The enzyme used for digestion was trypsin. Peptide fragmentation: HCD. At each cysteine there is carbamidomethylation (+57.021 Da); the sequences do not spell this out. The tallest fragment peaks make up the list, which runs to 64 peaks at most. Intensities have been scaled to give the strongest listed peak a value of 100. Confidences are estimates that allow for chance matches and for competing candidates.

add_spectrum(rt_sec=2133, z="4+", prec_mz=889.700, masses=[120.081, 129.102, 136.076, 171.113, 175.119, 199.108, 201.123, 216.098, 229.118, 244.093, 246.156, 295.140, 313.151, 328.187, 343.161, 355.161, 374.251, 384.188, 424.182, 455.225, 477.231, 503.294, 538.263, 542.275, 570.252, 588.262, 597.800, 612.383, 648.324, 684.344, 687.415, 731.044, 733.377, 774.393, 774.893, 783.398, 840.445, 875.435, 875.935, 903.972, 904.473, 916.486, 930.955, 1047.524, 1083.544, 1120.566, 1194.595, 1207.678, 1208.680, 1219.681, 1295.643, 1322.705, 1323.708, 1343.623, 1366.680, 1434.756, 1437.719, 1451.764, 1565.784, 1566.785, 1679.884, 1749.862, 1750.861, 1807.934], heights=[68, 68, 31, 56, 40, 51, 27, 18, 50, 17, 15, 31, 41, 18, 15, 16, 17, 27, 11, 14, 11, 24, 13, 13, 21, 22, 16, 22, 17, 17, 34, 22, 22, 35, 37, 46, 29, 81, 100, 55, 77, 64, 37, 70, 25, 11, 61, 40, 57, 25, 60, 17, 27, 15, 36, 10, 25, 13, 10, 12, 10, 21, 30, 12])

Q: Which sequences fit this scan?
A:
#1 TPSSSQPERLPIGNTIQPSQAATFMNDAIEKAR: 0.99

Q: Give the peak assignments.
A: 120.08 = imm(F), 171.11 = a2, 175.12 = y1, 199.11 = b2, 216.10 = SQ internal, 246.16 = y2, 295.14 = SQP-H2O internal, 313.15 = SQP internal, 355.16 = b4-H2O, 374.25 = y3, 384.19 = PSQA internal, 455.23 = PSQAA internal, 503.29 = y4, 542.28 = b10 2+, 570.25 = b6-H2O, 588.26 = b6, 597.80 = y10 2+, 648.32 = y11 2+, 687.42 = y6, 774.39 = b15-H2O 2+, 774.89 = b15-NH3 2+, 783.40 = b15 2+, 875.44 = y16 2+, 875.94 = y16 2+ 13C, 903.97 = b17 2+, 904.47 = b17 2+ 13C, 916.49 = y8, 930.96 = y17-NH3 2+, 1047.52 = y9, 1083.54 = b10, 1194.60 = y10, 1295.64 = y11, 1366.68 = y12, 1437.72 = y13, 1565.78 = b15, 1566.79 = b15 13C, 1749.86 = y16, 1750.86 = y16 13C

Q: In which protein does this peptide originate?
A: U4/U6 small nuclear ribonucleoprotein Prp3 (PRPF3, O43395), residues 172 to 204.